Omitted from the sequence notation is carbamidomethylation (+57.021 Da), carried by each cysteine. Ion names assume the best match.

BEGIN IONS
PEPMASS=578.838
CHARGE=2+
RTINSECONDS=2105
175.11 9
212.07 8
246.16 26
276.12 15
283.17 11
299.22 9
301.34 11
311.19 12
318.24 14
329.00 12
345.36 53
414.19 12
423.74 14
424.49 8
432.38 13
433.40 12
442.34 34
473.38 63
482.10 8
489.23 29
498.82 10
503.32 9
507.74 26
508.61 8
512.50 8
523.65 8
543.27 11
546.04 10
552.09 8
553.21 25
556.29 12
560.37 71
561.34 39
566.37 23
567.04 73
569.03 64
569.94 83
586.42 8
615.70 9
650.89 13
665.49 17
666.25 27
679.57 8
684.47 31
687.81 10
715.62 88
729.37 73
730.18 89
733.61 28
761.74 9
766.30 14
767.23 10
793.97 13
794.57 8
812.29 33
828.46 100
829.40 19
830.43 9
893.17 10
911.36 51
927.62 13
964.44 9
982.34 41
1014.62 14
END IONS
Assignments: 828.46 [y7]; 715.62 [y6]; 569.94 [precursor-H2O 2+]; 473.38 [y4]; 345.36 [y3]; 911.36 [b9]; 982.34 [b10]; 442.34 [b5]; 812.29 [b8]; 684.47 [b7]; 246.16 [y2]; 829.40 [y7 isotope]; 1014.62 [y9]; 927.62 [y8]; 311.19 [b4-H2O]; 301.34 [a4]; 175.11 [y1]; 586.42 [y5]; 212.07 [b3-H2O]; 424.49 [b5-H2O]; 794.57 [b8-H2O]
Rank 1: AASVIELQVAR [confident, 99%]
Formula: C50H89N15O16 | Explained intensity: 44% | Neutral mass: 1155.661 Da

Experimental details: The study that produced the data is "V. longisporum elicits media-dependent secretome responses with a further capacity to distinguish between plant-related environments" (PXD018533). Sample organism: Verticillium longisporum. Supernatant proteins precipitated with TCA/acetone, separated by 12% SDS-PAGE, lanes cut into ten slices, in-gel trypsin digestion; C18 PepMap nano-LC with LTQ Velos Pro MS/MS; Proteome Discoverer Sequest/Mascot search, spectral counting. Recorded for this sample: strain: Vl43; material: culture supernatant (exoproteome); medium: simulated xylem medium; time: 4 days in test medium after 4 days pre-culture. The digesting enzyme was trypsin. Measured on LTQ Orbitrap Velos (CID). Fragment tolerance: 0.5 m/z.